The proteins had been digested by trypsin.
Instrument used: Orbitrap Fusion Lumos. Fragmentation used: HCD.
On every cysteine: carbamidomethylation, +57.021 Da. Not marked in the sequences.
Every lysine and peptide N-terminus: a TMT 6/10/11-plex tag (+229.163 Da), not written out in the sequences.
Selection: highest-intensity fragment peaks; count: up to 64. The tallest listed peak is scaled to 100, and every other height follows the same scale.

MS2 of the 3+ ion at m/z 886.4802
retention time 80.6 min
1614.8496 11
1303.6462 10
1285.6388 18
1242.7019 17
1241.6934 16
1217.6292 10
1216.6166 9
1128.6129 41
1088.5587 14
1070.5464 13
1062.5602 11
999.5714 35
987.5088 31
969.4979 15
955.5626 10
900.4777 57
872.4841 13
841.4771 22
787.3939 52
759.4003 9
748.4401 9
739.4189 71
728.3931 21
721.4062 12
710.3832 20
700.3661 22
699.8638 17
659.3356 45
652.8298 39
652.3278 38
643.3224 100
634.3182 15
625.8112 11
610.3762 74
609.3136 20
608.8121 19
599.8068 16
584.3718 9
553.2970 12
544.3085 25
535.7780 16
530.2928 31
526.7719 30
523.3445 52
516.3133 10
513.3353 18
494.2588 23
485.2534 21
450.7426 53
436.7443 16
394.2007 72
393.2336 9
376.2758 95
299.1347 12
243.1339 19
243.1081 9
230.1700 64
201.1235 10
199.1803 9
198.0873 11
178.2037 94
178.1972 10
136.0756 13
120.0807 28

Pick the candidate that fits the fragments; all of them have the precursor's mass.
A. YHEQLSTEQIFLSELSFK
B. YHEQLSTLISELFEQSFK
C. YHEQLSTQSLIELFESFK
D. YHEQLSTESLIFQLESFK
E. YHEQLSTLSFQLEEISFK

Best fit: C
b and y ion matches: 14 for A, 13 for B, 22 for C, 16 for D and 13 for E.

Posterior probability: 0.99
Ion assignments: 376.2758 [y1]; 523.3445 [y2]; 610.3762 [y3]; 739.4189 [y4]; 999.5714 [y6]; 1128.6129 [y7]; 1241.6934 [y8]; 721.4062 [y10^2]; 393.2336 [b1]; 530.2928 [b2]; 659.3356 [b3]; 787.3939 [b4]; 394.2007 [b4^2]; 900.4777 [b5]; 450.7426 [b5^2]; 987.5088 [b6]; 494.2588 [b6^2]; 1088.5587 [b7]; 1216.6166 [b8]; 608.8121 [b8^2]; 1303.6462 [b9]; 652.3278 [b9^2]; 969.4979 [b6-18]; 485.2534 [b6-18^2]; 1070.5464 [b7-18]; 535.7780 [b7-18^2]; 599.8068 [b8-18^2]; 1285.6388 [b9-18]; 643.3224 [b9-18^2]; 699.8638 [b10-18^2]; 759.4003 [a4]; 872.4841 [a5]; 201.1235 [internal-LS]; 243.1339 [internal-IE]; 120.0807 [Imm-F]; 136.0756 [Imm-Y]; 230.1700 [whole tag]; 609.3136 [b8^2 isotope]; 652.8298 [b9^2 isotope]; 700.3661 [b10-18^2 isotope]; 1217.6292 [b8 isotope]; 1242.7019 [y8 isotope]